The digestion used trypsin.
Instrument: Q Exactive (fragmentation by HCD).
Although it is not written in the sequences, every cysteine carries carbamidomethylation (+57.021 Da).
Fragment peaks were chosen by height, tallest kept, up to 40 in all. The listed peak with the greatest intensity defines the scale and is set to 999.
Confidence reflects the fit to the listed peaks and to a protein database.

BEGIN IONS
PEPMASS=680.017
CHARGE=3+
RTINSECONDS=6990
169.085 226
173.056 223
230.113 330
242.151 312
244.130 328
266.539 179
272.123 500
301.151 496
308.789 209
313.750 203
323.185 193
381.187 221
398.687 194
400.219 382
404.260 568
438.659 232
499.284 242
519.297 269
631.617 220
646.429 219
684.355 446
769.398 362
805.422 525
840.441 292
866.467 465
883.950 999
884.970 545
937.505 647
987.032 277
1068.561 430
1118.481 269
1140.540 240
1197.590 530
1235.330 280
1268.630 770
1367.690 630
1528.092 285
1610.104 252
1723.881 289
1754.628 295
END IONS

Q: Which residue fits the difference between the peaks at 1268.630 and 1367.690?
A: Subtraction gives 99.060, which matches the residue mass of valine (V) (99.068).

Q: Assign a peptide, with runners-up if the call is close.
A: DGVSAAAVVAEMASFLDTRK [0.99]

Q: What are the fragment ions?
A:
883.95: y17 2+
1268.63: y11
937.51: y8
1367.69: y12
404.26: y3
1197.59: y10
272.12: b3
301.15: internal SAAA
866.47: y7
684.36: y12 2+
1068.56: y9
769.40: y14 2+
230.11: internal SAA
244.13: a3
242.15: internal AAV
840.44: y16 2+
519.30: y4
173.06: b2

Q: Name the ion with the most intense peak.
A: m/z 883.950, ion y17 2+, the last 17 residues (SAAAVVAEMASFLDTRK), charge 2+.

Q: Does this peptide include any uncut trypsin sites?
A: The number of missed sites is 1: after R19.